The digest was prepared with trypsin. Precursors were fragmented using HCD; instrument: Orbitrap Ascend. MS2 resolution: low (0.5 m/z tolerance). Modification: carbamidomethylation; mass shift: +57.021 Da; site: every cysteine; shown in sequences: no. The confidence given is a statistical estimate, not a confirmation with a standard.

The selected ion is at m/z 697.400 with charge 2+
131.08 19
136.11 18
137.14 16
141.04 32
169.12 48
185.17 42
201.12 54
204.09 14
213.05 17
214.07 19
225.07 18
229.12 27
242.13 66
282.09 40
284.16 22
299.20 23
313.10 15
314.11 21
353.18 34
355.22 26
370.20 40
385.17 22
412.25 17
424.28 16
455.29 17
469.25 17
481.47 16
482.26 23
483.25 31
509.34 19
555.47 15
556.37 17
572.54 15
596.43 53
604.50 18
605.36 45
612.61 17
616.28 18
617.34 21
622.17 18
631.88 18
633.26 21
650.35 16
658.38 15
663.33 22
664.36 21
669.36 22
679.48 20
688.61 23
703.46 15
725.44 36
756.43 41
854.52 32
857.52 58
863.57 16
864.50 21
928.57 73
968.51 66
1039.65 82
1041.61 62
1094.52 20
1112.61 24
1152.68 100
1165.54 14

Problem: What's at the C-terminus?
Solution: The residue is lysine (K).

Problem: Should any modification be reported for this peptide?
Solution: Yep: a heavy SILAC label on K14.

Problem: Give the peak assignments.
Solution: b2+ at 185.17 | b3+ at 282.09 | b4+ at 353.18 | y3+ at 385.17 | a6+ at 509.34 | y12++ at 605.36 | parent-H2O++ at 688.61 | y7+ at 756.43 | y8+ at 857.52 | y9+ at 928.57 | y10+ at 1041.61 | y11+ at 1112.61

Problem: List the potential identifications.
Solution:
1. LAPALATGNTVVMK(+8) | 99%